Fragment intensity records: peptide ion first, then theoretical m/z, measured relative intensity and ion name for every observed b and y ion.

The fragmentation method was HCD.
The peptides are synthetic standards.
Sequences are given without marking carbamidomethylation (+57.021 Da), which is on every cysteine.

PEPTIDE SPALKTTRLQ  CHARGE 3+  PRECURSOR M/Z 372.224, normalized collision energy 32
[618.357,100] y5
[746.452,58] y6
[517.309,49] y4
[147.076,30] y1
[373.730,29] y6++
[465.790,28] y8++
[859.536,16] y7
[416.262,15] y3
[185.092,13] b2
[514.317,13] y9++
[256.129,10] b3
[430.272,9] y7++
[260.160,6] y2
[930.573,6] y8

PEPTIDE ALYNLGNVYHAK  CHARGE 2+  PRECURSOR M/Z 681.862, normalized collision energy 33
[788.405,100] y7
[355.209,43] y3
[185.128,41] b2
[1015.532,41] y9
[901.489,38] y8
[518.272,33] y4
[1178.595,23] y10
[218.150,18] y2
[589.801,17] y10++
[348.192,15] b3
[462.235,15] b4
[731.383,13] y6
[617.341,11] y5
[575.319,9] b5
[147.113,8] y1
[508.270,7] y9++
[451.248,5] y8++
[646.343,3] y11++
[573.291,2] b10++
[1145.574,2] b10
[845.452,1] b8

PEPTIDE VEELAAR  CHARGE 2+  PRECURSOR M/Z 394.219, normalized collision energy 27
[559.320,100] y5
[688.362,46] y6
[229.118,34] b2
[430.277,29] y4
[317.193,21] y3
[175.119,8] y1
[246.156,8] y2
[358.161,6] b3
[215.642,2] y4++

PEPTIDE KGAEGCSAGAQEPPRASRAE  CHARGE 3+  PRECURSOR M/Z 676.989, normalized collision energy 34
[950.932,100] y19++
[442.241,91] y8++
[822.381,82] y16++
[713.855,37] y14++
[886.903,36] y17++
[922.421,27] y18++
[634.821,22] y12++
[793.871,22] y15++
[670.339,20] y13++
[883.474,10] y8
[386.203,8] b4
[1146.484,8] b12
[257.161,7] b3
[889.383,7] b10
[186.124,5] b2
[533.268,5] y5
[761.325,5] b8
[818.346,5] b9
[443.225,4] b5
[570.791,4] y10++
[603.255,4] b6
[606.310,4] y11++
[506.762,3] y9++
[690.288,3] b7
[1017.442,3] b11
[148.060,2] y1
[219.098,2] y2
[409.677,2] b9++
[462.231,2] y4
[393.714,1] y7++
[445.195,1] b10++
[573.746,1] b12++
[748.849,1] b15++

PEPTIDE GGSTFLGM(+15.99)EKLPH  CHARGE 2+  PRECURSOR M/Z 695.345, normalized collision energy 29
[253.130,100] y2
[156.077,49] y1
[827.408,48] y7
[940.492,24] y8
[1137.561,21] b11
[366.214,16] y3
[544.284,16] y9++
[450.198,13] b5
[470.750,11] y8++
[594.808,11] y10++
[1087.560,10] y9
[303.130,8] b4
[494.309,8] y4
[623.351,8] y5
[638.324,8] y11++
[202.082,6] b3
[563.282,6] b6
[770.387,5] y6
[1024.477,5] b10
[617.810,3] b12++
[620.304,3] b7
[666.834,2] y12++
[896.382,2] b9
[1188.608,2] y10
[1234.614,2] b12

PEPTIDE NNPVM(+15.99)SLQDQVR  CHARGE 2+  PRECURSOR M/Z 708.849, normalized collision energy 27
[594.806,100] y10++
[992.483,26] y8
[845.448,21] y7
[1188.604,20] y10
[229.093,15] b2
[645.331,13] y5
[517.273,8] y4
[758.416,7] y6
[651.827,6] y11++
[1091.551,6] y9
[175.119,5] y1
[326.146,5] b3
[402.246,5] y3
[425.214,4] b4
[496.745,4] y8++
[572.250,3] b5
[274.187,2] y2
[546.279,2] y9++

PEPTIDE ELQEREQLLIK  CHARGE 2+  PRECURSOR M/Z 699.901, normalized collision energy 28
[1139.605,100] b9
[1252.690,55] b10
[1026.521,48] b8
[513.764,45] b8++
[147.113,43] y1
[260.197,41] y2
[913.437,27] b7
[570.306,19] b9++
[635.380,18] y10++
[457.222,16] b7++
[373.281,15] y3
[578.838,8] y9++
[1156.668,7] y9
[486.365,4] y4
[243.134,3] b2
[656.336,3] b5
[899.567,3] y7
[371.193,2] b3
[614.424,2] y5
[785.379,2] b6

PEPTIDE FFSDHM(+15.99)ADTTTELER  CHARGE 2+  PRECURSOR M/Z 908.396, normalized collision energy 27
[660.298,100] y11++
[1035.495,89] y9
[761.328,78] y13++
[849.431,56] y7
[634.262,44] b5
[1182.531,44] y10
[834.862,33] y14++
[964.458,33] y8
[175.119,22] y1
[717.812,22] y12++
[781.297,22] b6
[967.361,22] b8
[295.144,11] b2

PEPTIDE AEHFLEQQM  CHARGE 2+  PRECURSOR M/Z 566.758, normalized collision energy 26
[727.341,100] b6
[855.400,92] b7
[598.298,61] b5
[428.203,56] b7++
[150.058,46] y1
[983.458,42] b8
[485.214,38] b4
[278.117,33] y2
[492.233,32] b8++
[338.146,21] b3
[364.174,9] b6++
[406.175,6] y3
[201.087,2] b2
[535.218,2] y4
[648.302,1] y5

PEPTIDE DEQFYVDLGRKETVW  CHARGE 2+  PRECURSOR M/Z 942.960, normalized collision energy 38
[373.135,100] b3
[245.077,84] b2
[988.557,64] y8
[1103.584,35] y9
[1202.653,33] y10
[1365.716,30] y11
[520.204,26] b4
[875.473,18] y7
[205.097,14] y1
[1512.785,14] y12
[662.351,6] y5
[304.166,5] y2
[818.452,4] y6
[683.267,2] b5
[683.362,1] y11++
[756.896,1] y12++
[791.381,1] b13++

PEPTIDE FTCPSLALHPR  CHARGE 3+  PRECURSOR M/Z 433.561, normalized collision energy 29
[445.764,100] y8++
[593.352,87] y5
[272.172,69] y2
[890.521,63] y8
[793.468,61] y7
[409.231,53] y3
[522.315,48] y4
[706.436,34] y6
[175.119,32] y1
[525.779,24] y9++
[397.238,19] y7++
[249.123,18] b2
[205.119,12] y3++
[297.180,12] y5++
[353.722,11] y6++
[261.661,4] y4++

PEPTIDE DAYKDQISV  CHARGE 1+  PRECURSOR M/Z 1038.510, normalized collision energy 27
[834.399,100] b7
[721.315,47] b6
[593.257,30] b5
[921.431,20] b8
[689.383,17] y6
[852.446,16] y7
[350.135,11] b3
[478.230,11] b4
[923.483,7] y8

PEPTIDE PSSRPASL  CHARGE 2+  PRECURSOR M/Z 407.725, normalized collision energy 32
[717.389,100] y7
[630.357,25] y6
[132.102,6] y1
[387.224,6] y4
[185.092,4] b2
[219.134,4] y2
[596.315,4] b6
[683.347,4] b7
[298.661,3] b6++
[428.225,3] b4
[342.177,2] b7++
[543.325,2] y5